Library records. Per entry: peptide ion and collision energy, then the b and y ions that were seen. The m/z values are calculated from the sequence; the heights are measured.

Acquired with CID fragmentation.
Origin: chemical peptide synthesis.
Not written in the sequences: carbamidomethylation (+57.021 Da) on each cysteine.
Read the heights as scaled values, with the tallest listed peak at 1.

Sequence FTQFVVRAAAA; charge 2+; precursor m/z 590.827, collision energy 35
[
> 1020.562, 0.43 b9
> 949.525, 0.09 b8
> 932.531, 0.06 y9
> 878.488, 0.13 b7
> 804.473, 0.21 y8
> 722.387, 0.12 b6
> 657.404, 0.18 y7
> 623.319, 0.13 b5
> 558.336, 0.30 y6
> 546.303, 1.00 b10²⁺
> 524.250, 0.18 b4
> 517.293, 0.07 y10²⁺
> 510.785, 0.86 b9²⁺
> 475.266, 0.23 b8²⁺
> 466.769, 0.14 y9²⁺
> 459.267, 0.25 y5
> 439.748, 0.04 b7²⁺
> 377.182, 0.05 b3
> 329.206, 0.01 y7²⁺
> 303.166, 0.03 y4
> 249.123, 0.03 b2
> 232.129, 0.02 y3
> 230.137, 0.02 y5²⁺
]

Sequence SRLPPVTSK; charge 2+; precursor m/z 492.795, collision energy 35
[
> 838.478, 0.43 b8
> 751.446, 0.75 b7
> 741.451, 0.31 y7
> 650.398, 1.00 b6
> 628.366, 0.38 y6
> 551.330, 0.03 b5
> 531.314, 0.12 y5
> 454.277, 0.08 b4
> 449.279, 0.02 y8²⁺
> 434.261, 0.04 y4
> 419.743, 0.02 b8²⁺
> 376.227, 0.11 b7²⁺
> 371.229, 0.01 y7²⁺
> 357.224, 0.23 b3
> 335.193, 0.54 y3
> 325.703, 0.03 b6²⁺
> 314.687, 0.01 y6²⁺
> 276.169, 0.09 b5²⁺
> 244.140, 0.20 b2
> 234.145, 0.38 y2
> 227.642, 0.22 b4²⁺
> 217.634, 0.03 y4²⁺
> 147.113, 0.10 y1
]

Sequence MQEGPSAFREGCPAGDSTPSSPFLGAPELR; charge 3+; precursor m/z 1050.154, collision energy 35
[
> 1878.775, 0.16 b18
> 1777.727, 0.02 b17
> 1690.695, 0.02 b16
> 1630.807, 0.04 y16
> 1575.668, 0.01 b15
> 1573.786, 0.03 y15
> 1518.646, 0.05 b14
> 1487.671, 0.04 b29²⁺
> 1458.759, 0.12 y14
> 1447.609, 0.02 b13
> 1445.177, 0.25 y28²⁺
> 1431.129, 0.09 b28²⁺
> 1380.656, 0.22 y27²⁺
> 1371.727, 0.11 y13
> 1366.608, 0.02 b27²⁺
> 1350.557, 0.21 b12
> 1318.081, 0.27 b26²⁺
> 1303.619, 0.05 y25²⁺
> 1282.563, 0.02 b25²⁺
> 1270.679, 1.00 y12
> 1260.103, 0.08 y24²⁺
> 1254.052, 0.19 b24²⁺
> 1224.584, 0.13 y23²⁺
> 1197.510, 0.07 b23²⁺
> 1190.526, 0.04 b11
> 1173.626, 0.06 y11
> 1151.050, 0.11 y22²⁺
> 1133.504, 0.06 b10
> 1123.976, 0.02 b22²⁺
> 1086.594, 0.10 y10
> 1075.449, 0.14 b21²⁺
> 1073.000, 0.01 y21²⁺
> 1031.933, 0.18 b20²⁺
> 1008.478, 0.07 y20²⁺
> 1004.462, 0.07 b9
> 999.562, 0.61 y9
> 988.417, 0.02 b19²⁺
> 979.967, 0.08 y19²⁺
> 939.891, 0.63 b18²⁺
> 902.509, 0.06 y8
> 899.952, 0.35 y18²⁺
> 889.367, 0.08 b17²⁺
> 848.361, 0.03 b8
> 845.851, 0.21 b16²⁺
> 815.907, 0.06 y16²⁺
> 788.338, 0.06 b15²⁺
> 787.396, 0.02 y15²⁺
> 759.827, 0.07 b14²⁺
> 755.441, 0.12 y7
> 729.883, 0.04 y14²⁺
> 701.292, 0.03 b7
> 686.367, 0.06 y13²⁺
> 675.782, 0.02 b12²⁺
> 642.357, 0.24 y6
> 635.843, 0.41 y12²⁺
> 585.336, 0.05 y5
> 543.801, 0.02 y10²⁺
> 514.298, 0.19 y4
> 500.285, 0.04 y9²⁺
> 446.170, 0.01 b4
> 389.149, 0.02 b3
]

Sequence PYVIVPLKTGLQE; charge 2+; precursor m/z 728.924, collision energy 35
[
> 1309.788, 0.02 b12
> 1196.725, 0.10 y11
> 1181.729, 0.05 b11
> 1097.656, 0.11 y10
> 1068.645, 0.01 b10
> 1011.624, 0.01 b9
> 984.572, 0.20 y9
> 910.576, 0.02 b8
> 885.504, 1.00 y8
> 788.451, 0.02 y7
> 782.481, 0.04 b7
> 680.398, 0.02 y12²⁺
> 675.367, 0.04 y6
> 669.397, 0.02 b6
> 655.398, 0.13 b12²⁺
> 598.866, 0.05 y11²⁺
> 591.368, 0.03 b11²⁺
> 572.344, 0.44 b5
> 549.332, 0.01 y10²⁺
> 547.272, 0.04 y5
> 473.276, 0.21 b4
> 446.225, 0.02 y4
> 360.192, 0.16 b3
> 276.119, 0.01 y2
> 261.123, 0.08 b2
]

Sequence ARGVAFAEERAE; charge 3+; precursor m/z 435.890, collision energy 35
[
> 704.321, 0.21 y6
> 673.378, 0.38 b7
> 633.284, 0.94 y5
> 617.812, 0.06 y11²⁺
> 602.341, 0.76 b6
> 579.804, 0.44 b11²⁺
> 544.286, 0.56 b10²⁺
> 539.762, 0.32 y10²⁺
> 504.241, 0.88 y4
> 466.235, 0.35 b9²⁺
> 461.717, 0.06 y8²⁺
> 455.272, 0.24 b5
> 426.198, 0.44 y7²⁺
> 401.714, 1.00 b8²⁺
> 384.235, 0.09 b4
> 375.199, 0.41 y3
> 352.664, 0.91 y6²⁺
> 337.193, 0.82 b7²⁺
> 317.146, 0.41 y5²⁺
> 301.674, 0.26 b6²⁺
> 285.167, 0.06 b3
> 228.146, 0.06 b2
> 219.098, 0.09 y2
> 148.060, 0.09 y1
]

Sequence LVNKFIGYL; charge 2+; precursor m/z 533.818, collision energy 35
[
> 953.545, 0.03 y8
> 935.535, 0.27 b8
> 854.477, 1.00 y7
> 772.472, 0.13 b7
> 740.434, 0.08 y6
> 715.450, 0.50 b6
> 612.339, 0.04 y5
> 602.366, 0.06 b5
> 477.276, 0.03 y8²⁺
> 468.271, 0.38 b8²⁺
> 465.271, 0.06 y4
> 455.298, 0.04 b4
> 427.742, 0.01 y7²⁺
> 352.187, 0.20 y3
> 327.203, 0.04 b3
> 295.165, 0.07 y2
> 213.160, 0.24 b2
]

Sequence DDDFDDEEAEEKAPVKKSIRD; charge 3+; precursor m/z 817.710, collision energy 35
[
> 1509.550, 0.03 b13
> 1310.418, 0.02 b11
> 1270.748, 0.02 y11
> 1181.375, 0.01 b10
> 1141.705, 0.02 y10
> 1111.035, 0.28 y19²⁺
> 1053.521, 0.44 y18²⁺
> 1052.333, 0.02 b9
> 1013.610, 0.06 y9
> 981.296, 0.20 b8
> 979.987, 1.00 y17²⁺
> 942.573, 0.16 y8
> 922.473, 0.77 y16²⁺
> 864.960, 0.27 y15²⁺
> 853.339, 0.01 b15²⁺
> 852.253, 0.03 b7
> 845.520, 0.02 y7
> 800.439, 0.17 y14²⁺
> 746.452, 0.07 y6
> 735.917, 0.19 y13²⁺
> 723.210, 0.04 b6
> 700.399, 0.04 y12²⁺
> 635.878, 0.12 y11²⁺
> 618.357, 0.11 y5
> 608.183, 0.04 b5
> 571.356, 0.08 y10²⁺
> 507.309, 0.07 y9²⁺
> 493.157, 0.04 b4
> 490.262, 0.08 y4
> 471.790, 0.12 y8²⁺
> 403.230, 0.01 y3
> 373.730, 0.02 y6²⁺
> 346.088, 0.15 b3
> 231.061, 0.01 b2
]

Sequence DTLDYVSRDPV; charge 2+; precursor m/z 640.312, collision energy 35
[
> 1065.485, 1.00 b9
> 1063.542, 0.03 y9
> 950.458, 0.66 y8
> 835.431, 0.18 y7
> 794.357, 0.11 b7
> 707.325, 0.34 b6
> 672.367, 0.30 y6
> 608.256, 0.21 b5
> 582.798, 0.04 y10²⁺
> 581.772, 0.35 b10²⁺
> 573.299, 0.61 y5
> 533.246, 0.09 b9²⁺
> 532.275, 0.13 y9²⁺
> 486.267, 0.21 y4
> 475.733, 0.02 y8²⁺
> 445.193, 0.09 b4
> 418.219, 0.01 y7²⁺
> 330.166, 0.24 y3
> 217.082, 0.02 b2
> 215.139, 0.31 y2
]